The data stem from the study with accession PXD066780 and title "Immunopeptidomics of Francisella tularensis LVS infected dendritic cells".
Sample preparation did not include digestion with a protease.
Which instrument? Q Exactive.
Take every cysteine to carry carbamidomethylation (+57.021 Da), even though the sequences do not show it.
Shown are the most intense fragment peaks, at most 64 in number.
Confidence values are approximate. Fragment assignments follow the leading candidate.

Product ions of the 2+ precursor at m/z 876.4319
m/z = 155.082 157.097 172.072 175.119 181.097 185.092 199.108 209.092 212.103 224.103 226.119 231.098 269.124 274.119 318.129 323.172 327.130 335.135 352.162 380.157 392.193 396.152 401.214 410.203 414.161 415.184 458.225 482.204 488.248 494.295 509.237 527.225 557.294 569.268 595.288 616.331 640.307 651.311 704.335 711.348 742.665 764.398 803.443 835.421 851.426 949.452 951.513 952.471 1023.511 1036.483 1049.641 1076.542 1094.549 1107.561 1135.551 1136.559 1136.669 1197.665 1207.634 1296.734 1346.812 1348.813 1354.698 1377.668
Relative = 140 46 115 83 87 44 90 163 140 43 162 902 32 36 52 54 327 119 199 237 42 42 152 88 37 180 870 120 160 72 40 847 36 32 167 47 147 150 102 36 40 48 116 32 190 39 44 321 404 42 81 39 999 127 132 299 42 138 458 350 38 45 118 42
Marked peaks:
| m/z | ion |
|---|---|
| 175.119 | y1 |
| 401.214 | y3 |
| 488.248 | y4 |
| 651.311 | y5 |
| 764.398 | y6 |
| 851.426 | y7 |
| 952.471 | y8 |
| 1023.511 | y9 |
| 1094.549 | y10 |
| 1207.634 | y11 |
| 1354.698 | y12 |
| 1076.542 | y10-H2O |
| 209.092 | b2-H2O |
| 380.157 | b4-H2O |
| 527.225 | b5-H2O |
| 640.307 | b6-H2O |
| 711.348 | b7-H2O |
| 199.108 | a2 |
| 155.082 | int(PG) |
| 157.097 | int(SP-CO) |
| 172.072 | int(GN) |
| 185.092 | int(SP) |
| 269.124 | int(PGN) |
Peptide: EPGNFIAATSLYSPER, probability 99%
PTMs: none | Elemental formula: C78H118N20O26 | Monoisotopic mass: 1750.8526 Da | Backbone bonds with an ion: 11 of 15 | Source protein: D-beta-hydroxybutyrate dehydrogenase, mitochondrial (Bdh1, Q80XN0) | Position in protein: 237-252 | Observed mass: 1750.849 Da